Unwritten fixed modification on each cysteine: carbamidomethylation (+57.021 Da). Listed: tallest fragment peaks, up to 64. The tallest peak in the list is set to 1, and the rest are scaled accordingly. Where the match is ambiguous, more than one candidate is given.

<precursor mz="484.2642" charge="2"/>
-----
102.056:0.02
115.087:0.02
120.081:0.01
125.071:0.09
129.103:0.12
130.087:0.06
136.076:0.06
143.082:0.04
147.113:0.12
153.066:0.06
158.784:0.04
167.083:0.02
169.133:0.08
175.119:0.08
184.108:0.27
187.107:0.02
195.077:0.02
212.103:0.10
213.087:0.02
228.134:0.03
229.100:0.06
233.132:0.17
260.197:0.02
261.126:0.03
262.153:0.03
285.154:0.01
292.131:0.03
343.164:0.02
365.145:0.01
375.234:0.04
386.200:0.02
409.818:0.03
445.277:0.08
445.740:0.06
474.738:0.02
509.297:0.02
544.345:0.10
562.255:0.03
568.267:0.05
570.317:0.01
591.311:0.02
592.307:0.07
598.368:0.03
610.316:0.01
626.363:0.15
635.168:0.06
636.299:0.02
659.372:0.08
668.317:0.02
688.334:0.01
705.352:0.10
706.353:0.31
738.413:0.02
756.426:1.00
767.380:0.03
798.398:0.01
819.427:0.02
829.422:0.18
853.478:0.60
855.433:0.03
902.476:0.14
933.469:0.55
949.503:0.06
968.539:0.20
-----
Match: NPPDVGQLK (0.99)
Modifications: none; Error: +0.4 ppm; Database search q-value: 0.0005; Measured neutral mass: 966.514 Da
Identified fragments: 129.103 (y1-H2O); 130.087 (y1-NH3); 147.113 (y1); 184.108 (a2); 195.077 (b2-NH3); 212.103 (b2); 213.087 (int(PD)); 260.197 (y2); 285.154 (int(VGQ)); 292.131 (b3-NH3); 445.277 (y4); 544.345 (y5); 610.316 (int(PDVGQL)); 659.372 (y6); 738.413 (y7-H2O); 756.426 (y7); 853.478 (y8)

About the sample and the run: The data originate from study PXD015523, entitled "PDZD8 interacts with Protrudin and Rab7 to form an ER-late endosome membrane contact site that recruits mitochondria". The sample derives from Homo sapiens. Sample details: strain: HCT116; material: cells; treatment: DSP crosslinking; extract: immunoprecipitation, on-bead tryptic digest. The peptides result from digestion with trypsin. Spectrometer: Q Exactive Plus. The peak lists were processed by MaxQuant, which moves fragments of known charge to their 1+ m/z.